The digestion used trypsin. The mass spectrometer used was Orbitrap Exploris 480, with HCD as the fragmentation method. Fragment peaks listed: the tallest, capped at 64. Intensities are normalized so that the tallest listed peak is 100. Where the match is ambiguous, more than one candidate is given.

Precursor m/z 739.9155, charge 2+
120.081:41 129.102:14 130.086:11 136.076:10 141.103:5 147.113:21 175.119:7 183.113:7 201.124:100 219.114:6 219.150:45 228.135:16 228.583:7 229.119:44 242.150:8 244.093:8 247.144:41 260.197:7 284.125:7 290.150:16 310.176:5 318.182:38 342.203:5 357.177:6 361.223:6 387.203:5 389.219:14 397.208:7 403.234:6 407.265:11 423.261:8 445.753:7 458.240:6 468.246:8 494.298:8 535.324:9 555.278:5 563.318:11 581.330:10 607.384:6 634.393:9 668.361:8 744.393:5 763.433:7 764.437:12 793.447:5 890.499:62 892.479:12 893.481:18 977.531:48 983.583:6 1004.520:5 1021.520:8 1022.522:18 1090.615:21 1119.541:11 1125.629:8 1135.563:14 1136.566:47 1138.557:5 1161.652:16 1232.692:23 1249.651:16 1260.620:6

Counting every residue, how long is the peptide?
Residues: 14.

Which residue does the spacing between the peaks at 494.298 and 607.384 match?
Observed 113.086, residue mass 113.084, matched to leucine or isoleucine (L/I).

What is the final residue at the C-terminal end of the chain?
Residue: lysine (K).

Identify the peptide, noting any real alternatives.
#1 VFAALSPGELALYK, probability 99%

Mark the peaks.
147.113 y1 +K, 310.176 y2 +Y, 423.261 y3 +L, 494.298 y4 +A, 607.384 y5 +L, 793.447 y7 +GE, 890.499 y8 +P, 445.753 y8 2+, 977.531 y9 +S, 1090.615 y10 +L, 1161.652 y11 +A, 581.330 y11 2+, 1232.692 y12 +A, 247.144 b2 +VF, 318.182 b3 +A, 389.219 b4 +A, 129.102 y1-H2O, 130.086 y1-NH3, 219.150 a2, 361.223 a4, 183.113 internal-LS-H2O, 201.124 internal-LS, 219.114 internal-FA, 284.125 internal-PGE, 290.150 internal-FAA, 397.208 internal-PGEL, 403.234 internal-FAAL, 468.246 internal-PGELA, 120.081 imm(F), 136.076 imm(Y)

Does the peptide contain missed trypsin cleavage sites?
No site was missed.

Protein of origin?
Arf-GAP with Rho-GAP domain, ANK repeat and PH domain-containing protein 3 (ARAP3, Q8WWN8), residues 410 to 423.